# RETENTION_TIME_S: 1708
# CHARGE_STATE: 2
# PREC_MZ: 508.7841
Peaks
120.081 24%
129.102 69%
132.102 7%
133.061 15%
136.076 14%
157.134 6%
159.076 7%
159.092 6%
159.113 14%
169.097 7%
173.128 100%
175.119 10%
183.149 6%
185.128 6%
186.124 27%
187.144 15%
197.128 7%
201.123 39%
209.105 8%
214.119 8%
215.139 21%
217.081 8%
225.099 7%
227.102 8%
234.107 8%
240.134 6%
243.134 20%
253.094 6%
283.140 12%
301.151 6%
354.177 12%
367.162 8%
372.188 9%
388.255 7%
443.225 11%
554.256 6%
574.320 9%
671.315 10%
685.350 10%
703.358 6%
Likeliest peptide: SILEADGKAI
How sure: secure, 99%
Modifications: none | Calculated monoisotopic mass: 1015.5550 Da | Mass error: -1.3 ppm | Matched intensity: 34% | Backbone bonds with an ion: 5 of 9 | Observed mass: 1015.554 Da | Specificity: one end was not made by the enzyme | Residues the ladder does not order: S1-I2, A5-D6, G7-A9
Fragment assignments: y1 (132.10), y4 (388.26), y6 (574.32), y7 (703.36), b2 (201.12), y2-H2O (185.13), y7-H2O (685.35), a2 (173.13), internal-DGK (301.15), internal-ADGK (372.19)

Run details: Conditions of this sample: organism: Alternaria alternata; material: resting conidia. Enzyme used for proteolysis: trypsin. Instrument: Q Exactive.